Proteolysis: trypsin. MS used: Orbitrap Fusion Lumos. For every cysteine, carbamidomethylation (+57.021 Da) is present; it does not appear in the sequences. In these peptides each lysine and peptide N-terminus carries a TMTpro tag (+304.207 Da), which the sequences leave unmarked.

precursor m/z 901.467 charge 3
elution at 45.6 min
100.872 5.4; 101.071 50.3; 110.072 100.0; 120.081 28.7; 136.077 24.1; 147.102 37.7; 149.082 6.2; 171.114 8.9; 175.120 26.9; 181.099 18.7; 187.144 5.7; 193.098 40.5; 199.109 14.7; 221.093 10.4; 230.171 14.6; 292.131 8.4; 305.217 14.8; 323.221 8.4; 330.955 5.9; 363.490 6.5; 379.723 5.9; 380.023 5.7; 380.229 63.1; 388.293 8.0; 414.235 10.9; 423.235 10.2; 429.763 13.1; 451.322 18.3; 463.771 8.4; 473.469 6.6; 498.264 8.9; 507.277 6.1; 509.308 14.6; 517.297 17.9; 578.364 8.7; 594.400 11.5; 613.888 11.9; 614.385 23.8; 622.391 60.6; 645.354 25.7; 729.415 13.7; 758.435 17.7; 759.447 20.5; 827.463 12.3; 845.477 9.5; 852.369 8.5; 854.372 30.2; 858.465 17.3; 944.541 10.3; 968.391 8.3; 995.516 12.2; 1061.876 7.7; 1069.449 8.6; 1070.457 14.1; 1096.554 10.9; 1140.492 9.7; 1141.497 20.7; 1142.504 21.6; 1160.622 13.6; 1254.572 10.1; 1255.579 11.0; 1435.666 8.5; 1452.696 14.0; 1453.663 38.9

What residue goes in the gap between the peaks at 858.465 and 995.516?
The gap amounts to 137.051; the matching residue is histidine (H) at residue mass 137.059.

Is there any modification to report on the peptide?
The answer is no.

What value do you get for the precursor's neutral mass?
2701.379 Da. Working: subtract the proton mass 1.00728 from the m/z, then multiply by 3.

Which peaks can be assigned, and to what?
- 451.322: y1 +K
- 614.385: y2 +Y
- 729.415: y3 +D
- 858.465: y4 +E
- 995.516: y5 +H
- 498.264: y5^2
- 1096.554: y6 +T
- 517.297: b2 +PD
- 645.354: b3 +Q
- 758.435: b4 +I
- 845.477: b5 +S
- 944.541: b6 +V
- 1160.622: b8 +SE
- 827.463: b5-H2O
- 101.071: immonium Q
- 110.072: immonium H
- 120.081: immonium F
- 136.077: immonium Y
- 305.217: cleaved tag

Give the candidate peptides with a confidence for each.
PDQISVSEFVAETHEDYK (99%)

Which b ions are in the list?
b2, b3, b4, b5, b6 and b8.